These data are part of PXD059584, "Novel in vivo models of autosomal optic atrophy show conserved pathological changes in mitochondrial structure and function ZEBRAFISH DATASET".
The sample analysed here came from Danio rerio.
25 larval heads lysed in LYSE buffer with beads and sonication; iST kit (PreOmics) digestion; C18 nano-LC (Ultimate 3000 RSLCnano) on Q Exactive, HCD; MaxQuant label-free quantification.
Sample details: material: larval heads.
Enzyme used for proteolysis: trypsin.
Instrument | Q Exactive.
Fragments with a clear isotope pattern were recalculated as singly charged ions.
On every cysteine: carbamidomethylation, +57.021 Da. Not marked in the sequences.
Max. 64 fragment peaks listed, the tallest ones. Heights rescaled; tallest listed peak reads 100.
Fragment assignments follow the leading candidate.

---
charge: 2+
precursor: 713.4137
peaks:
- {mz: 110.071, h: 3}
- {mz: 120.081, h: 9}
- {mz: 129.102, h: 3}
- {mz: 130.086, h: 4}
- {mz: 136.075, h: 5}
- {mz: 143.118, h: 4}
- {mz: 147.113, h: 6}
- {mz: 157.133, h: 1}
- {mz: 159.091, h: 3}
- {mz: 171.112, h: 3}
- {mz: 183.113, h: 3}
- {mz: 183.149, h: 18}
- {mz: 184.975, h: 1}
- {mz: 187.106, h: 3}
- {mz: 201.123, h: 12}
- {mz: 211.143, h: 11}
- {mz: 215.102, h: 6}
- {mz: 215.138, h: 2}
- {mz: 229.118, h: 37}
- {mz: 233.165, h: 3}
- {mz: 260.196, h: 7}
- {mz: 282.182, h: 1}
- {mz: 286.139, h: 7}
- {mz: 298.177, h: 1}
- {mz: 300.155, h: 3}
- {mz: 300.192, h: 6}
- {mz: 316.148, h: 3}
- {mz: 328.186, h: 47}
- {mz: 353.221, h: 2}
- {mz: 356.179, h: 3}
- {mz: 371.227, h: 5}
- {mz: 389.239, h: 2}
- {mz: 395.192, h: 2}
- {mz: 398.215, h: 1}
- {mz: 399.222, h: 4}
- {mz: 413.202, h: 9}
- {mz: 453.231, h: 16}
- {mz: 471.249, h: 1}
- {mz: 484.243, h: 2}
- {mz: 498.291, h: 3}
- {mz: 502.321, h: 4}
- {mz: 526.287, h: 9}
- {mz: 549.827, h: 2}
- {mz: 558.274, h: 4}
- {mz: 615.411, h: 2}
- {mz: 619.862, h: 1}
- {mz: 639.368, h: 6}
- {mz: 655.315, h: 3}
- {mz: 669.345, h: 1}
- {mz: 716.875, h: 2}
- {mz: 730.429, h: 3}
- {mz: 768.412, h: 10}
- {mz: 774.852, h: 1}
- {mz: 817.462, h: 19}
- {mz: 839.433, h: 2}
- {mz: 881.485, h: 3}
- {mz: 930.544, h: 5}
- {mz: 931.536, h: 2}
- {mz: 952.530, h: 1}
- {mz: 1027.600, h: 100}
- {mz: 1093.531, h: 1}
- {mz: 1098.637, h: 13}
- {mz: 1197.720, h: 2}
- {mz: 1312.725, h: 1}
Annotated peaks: 129.10: y1-H2O; 130.09: y1-NH3; 143.12: internal VA-CO; 147.11: y1; 171.11: internal VA; 183.15: internal PI-CO; 187.11: internal DV-CO; 201.12: a2; 211.14: internal PI; 215.10: internal DV; 229.12: b2; 260.20: y2; 282.18: internal API; 286.14: internal DVA; 298.18: internal PIS; 300.19: a3; 316.15: internal ISD; 328.19: b3; 371.23: y3-H2O; 389.24: y3; 399.22: b4; 413.20: internal PISD; 502.32: y4; 526.29: internal PISDI; 549.83: y10++; 615.41: y5; 639.37: internal PISDII; 730.43: y6; 817.46: y7; 930.54: y8; 1027.60: y9; 1098.64: y10; 1197.72: y11; 1312.73: y12
Best candidate: LDVAPISDIIEIK (almost certain, 99%)
Calculated mass: 1424.8126 Da
Mass error: +0.1 ppm
Intensity explained: 79%
Cleavages seen: 12 of 12
Source protein: Electron transfer flavoprotein subunit alpha (etfa, Q7ZUS9)
Location: 128-140
Precursor neutral mass: 1424.813 Da
Order not shown by the fragments: none